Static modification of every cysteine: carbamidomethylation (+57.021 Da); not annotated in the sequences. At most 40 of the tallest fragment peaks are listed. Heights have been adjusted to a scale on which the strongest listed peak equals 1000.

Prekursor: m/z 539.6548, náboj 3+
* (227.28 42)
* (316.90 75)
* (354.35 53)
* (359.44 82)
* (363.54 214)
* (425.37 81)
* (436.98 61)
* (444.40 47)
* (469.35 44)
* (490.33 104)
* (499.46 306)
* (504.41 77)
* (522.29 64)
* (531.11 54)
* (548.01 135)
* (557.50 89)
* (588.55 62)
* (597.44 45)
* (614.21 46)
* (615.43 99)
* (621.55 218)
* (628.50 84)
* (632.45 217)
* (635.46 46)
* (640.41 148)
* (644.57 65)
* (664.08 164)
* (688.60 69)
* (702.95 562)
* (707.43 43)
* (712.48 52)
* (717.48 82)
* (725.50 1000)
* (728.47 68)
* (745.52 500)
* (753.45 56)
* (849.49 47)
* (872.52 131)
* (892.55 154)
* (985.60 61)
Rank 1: KYVIQLFPEPVKR
Confidence: 99%
Mass error: -1.5 ppm; Measured neutral mass: 1615.943 Da; Order taken from the database: K1-V3, P10-R13
Matched peaks:
316.90 b5^2
354.35 y6-H2O^2
363.54 y6^2
499.46 y4
504.41 b4
557.50 y9^2
614.21 y10^2
615.43 b5-NH3
628.50 y5
632.45 b5
717.48 a6
725.50 y6
728.47 b6-NH3
745.52 b6
872.52 y7
892.55 b7
985.60 y8

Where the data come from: Proteolysis: trypsin. The measurements were made on Orbitrap Fusion Lumos. The fragment scans are low resolution (about ±0.5 m/z).